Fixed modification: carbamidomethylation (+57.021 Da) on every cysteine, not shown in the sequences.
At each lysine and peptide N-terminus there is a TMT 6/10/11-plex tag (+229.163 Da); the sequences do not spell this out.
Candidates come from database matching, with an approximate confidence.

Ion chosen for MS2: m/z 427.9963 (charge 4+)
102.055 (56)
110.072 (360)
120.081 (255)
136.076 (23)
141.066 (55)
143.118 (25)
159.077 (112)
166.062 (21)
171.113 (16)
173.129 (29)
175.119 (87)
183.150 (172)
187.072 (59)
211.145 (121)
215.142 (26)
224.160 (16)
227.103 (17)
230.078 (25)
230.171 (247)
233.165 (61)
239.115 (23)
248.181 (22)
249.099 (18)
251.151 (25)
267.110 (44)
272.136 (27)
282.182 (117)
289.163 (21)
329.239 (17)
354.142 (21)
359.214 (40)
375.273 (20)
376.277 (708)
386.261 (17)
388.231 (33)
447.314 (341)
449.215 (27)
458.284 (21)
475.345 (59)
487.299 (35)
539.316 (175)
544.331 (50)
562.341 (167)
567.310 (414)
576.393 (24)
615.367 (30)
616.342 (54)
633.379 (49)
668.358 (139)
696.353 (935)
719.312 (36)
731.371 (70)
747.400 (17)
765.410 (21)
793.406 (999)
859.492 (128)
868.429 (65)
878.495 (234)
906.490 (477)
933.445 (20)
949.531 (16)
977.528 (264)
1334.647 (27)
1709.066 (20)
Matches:
1. EAHEPLAVADAK (very high, 99%)
Modifications: only the fixed ones
Elemental formula: C70[13C]8H127N17[15N]2O23
Calculated monoisotopic mass: 1707.9561 Da
Precursor error: -0.0 ppm
Cleavages seen: 10 of 11
Species: Homo sapiens
Precursor neutral mass: 1707.956 Da
Residues the ladder does not order: A2-H3
Labelled peaks:
102.055  immonium E
110.072  immonium H
143.118  int(AV-CO)
159.077  int(AD-CO)
171.113  int(AV)
183.150  int(PL-CO)
187.072  int(AD)
211.145  int(PL)
224.160  y2++
227.103  int(EP)
230.171  cleaved tag
239.115  int(HE-CO)
249.099  int(HE-H2O)
267.110  int(HE)
282.182  int(PLA)
359.214  b1+
376.277  y1+
447.314  y2+
539.316  a3+
544.331  y3-H2O+
562.341  y3+
567.310  b3+
615.367  y4-H2O+
633.379  y4+
668.358  a4+
696.353  b4+
765.410  a5+
793.406  b5+
878.495  a6+
906.490  b6+
949.531  a7+
977.528  b7+

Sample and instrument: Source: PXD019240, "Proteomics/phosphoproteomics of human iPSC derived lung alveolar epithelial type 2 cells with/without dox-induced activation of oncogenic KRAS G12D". The sample material stems from Homo sapiens. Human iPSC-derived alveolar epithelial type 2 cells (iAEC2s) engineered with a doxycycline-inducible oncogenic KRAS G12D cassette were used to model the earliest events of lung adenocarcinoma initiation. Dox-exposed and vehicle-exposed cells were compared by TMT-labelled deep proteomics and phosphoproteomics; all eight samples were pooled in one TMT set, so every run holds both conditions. Sample conditions: strain: iPSC line with NKX2-1 GFP and SFTPC tdTomato reporters; material: iPSC-derived alveolar epithelial type 2 cells; genotype: doxycycline-inducible KRAS G12D in AAVS1; extract: whole proteome; tmt mix: doxycycline vs vehicle. Enzyme used for proteolysis: trypsin. Acquisition instrument: Q Exactive HF-X. Peaks come from MaxQuant's processed lists, in which most multiply charged fragments are given as 1+.